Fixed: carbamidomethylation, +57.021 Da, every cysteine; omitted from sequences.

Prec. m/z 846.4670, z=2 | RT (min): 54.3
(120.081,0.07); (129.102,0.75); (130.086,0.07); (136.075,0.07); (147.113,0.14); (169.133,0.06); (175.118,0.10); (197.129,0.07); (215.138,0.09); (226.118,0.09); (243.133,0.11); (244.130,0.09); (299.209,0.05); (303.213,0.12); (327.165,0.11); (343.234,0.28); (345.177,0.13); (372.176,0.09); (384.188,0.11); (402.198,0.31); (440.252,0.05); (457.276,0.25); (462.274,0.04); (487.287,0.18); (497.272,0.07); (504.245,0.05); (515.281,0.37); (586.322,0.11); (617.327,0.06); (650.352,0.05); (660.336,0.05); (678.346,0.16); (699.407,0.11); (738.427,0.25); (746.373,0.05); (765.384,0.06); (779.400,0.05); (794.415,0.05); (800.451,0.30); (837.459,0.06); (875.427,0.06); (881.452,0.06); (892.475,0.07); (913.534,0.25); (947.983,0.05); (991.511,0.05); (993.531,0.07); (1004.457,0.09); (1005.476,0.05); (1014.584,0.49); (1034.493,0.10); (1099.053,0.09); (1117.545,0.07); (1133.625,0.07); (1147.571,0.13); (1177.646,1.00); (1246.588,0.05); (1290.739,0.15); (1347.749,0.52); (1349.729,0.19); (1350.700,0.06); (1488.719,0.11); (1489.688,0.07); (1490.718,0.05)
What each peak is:
129.102: y_1-H2O
130.086: y_1-NH3
136.075: immonium Y
147.113: y_1
169.133: internal-PV-CO
197.129: internal-PV
215.138: internal-TL
243.133: internal-LE
244.130: internal-DK
299.209: internal-KGI
327.165: b_3-H2O
343.234: y_3
345.177: b_3
384.188: b_4-H2O
402.198: b_4
440.252: y_4-NH3
457.276: y_4
462.274: internal-KGIY
487.287: a_5
497.272: b_9^2
515.281: b_5
586.322: y_5
650.352: a_6
660.336: b_6-H2O
678.346: b_6
699.407: y_6
738.427: y_13^2
779.400: b_7
800.451: y_7
837.459: precursor-H2O^2
892.475: b_8
913.534: y_8
993.531: b_9
1014.584: y_9
1177.646: y_10
1290.739: y_11
1347.749: y_12
Leading candidate: TDKGIYTLTLENPVK
Est. probability: 99%
Modifications: none
Chemical formula: C76H126N18O25
Mass error: +3.1 ppm
Matched intensity: 77%
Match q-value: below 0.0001
Protein: Titin (Ttn, A2ASS6)
Protein's organism: Mus musculus
Stretches of unproven order: T1-D2, P13-V14

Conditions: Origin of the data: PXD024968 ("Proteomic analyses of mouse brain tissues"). The sample comes from Mus musculus. Protein digestion was performed with trypsin. Fragmentation was carried out by HCD, with Q Exactive HF as the instrument.